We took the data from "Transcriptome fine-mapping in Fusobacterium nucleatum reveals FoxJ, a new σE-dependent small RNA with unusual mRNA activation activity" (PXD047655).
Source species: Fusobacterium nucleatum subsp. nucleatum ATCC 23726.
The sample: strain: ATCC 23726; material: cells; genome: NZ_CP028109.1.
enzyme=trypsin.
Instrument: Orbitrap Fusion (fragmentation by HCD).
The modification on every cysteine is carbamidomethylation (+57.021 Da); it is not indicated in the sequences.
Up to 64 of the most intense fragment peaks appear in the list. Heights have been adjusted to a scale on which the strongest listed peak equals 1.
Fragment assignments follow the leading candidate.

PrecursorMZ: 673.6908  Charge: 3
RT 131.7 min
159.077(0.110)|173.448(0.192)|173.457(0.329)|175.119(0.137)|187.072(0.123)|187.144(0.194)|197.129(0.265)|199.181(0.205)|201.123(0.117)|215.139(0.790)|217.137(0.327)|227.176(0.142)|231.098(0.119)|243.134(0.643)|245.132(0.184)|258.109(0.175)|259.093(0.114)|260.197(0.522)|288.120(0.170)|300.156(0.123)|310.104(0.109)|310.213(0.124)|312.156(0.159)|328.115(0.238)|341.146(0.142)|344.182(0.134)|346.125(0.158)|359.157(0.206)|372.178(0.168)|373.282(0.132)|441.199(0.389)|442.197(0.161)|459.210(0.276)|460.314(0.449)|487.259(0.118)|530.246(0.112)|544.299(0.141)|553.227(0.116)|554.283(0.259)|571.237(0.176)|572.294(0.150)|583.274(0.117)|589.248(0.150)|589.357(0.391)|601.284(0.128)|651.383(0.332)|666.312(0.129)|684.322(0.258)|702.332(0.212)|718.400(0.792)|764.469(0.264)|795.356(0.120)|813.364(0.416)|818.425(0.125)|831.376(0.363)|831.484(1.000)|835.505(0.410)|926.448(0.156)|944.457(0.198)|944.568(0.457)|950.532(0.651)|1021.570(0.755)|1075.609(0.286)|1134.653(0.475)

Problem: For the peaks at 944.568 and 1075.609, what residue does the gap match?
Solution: Gap 131.041: methionine (M), residue mass 131.040.

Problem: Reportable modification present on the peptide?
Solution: No reportable modification.

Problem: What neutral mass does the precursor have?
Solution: 2018.051 Da, found by subtracting 1.00728 from the m/z and multiplying the difference by 3.

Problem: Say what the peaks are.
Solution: [(159.08, "internal TG"), (187.07, "internal GE"), (187.14, "y3^2+"), (199.18, "internal IL-CO"), (201.12, "internal SI"), (215.14, "a2"), (217.14, "internal IM-CO"), (227.18, "internal IL"), (231.10, "internal ET"), (243.13, "b2"), (245.13, "internal IM"), (258.11, "internal GEA"), (259.09, "internal EE"), (260.20, "y2"), (288.12, "internal ETG"), (328.12, "internal EES-H2O"), (344.18, "b3"), (346.13, "internal EES"), (359.16, "internal TGEA"), (372.18, "internal LEE"), (373.28, "y3"), (459.21, "internal LEES"), (460.31, "y4"), (487.26, "internal EIMI"), (530.25, "b5"), (583.27, "b6-H2O"), (589.36, "y5"), (601.28, "b6"), (684.32, "b7-H2O"), (702.33, "b7"), (718.40, "y6"), (813.36, "b8-H2O"), (831.38, "b8"), (831.48, "y7"), (926.45, "b9-H2O"), (944.46, "b9"), (944.57, "y8"), (1075.61, "y9")]

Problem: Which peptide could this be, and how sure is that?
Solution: LETGEATEIMILEESILK - 0.99

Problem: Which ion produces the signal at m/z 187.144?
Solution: mz=187.144; ion=y3^2+; description=the last 3 residues (ILK), charge 2+

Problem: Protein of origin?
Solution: ABC transporter, solute-binding protein (HMPREF0397_0121, D5RA86), residues 222 to 239.

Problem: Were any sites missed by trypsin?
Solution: None present.

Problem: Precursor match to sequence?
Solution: The m/z should be 673.6904 in theory, so the error is +0.6 ppm.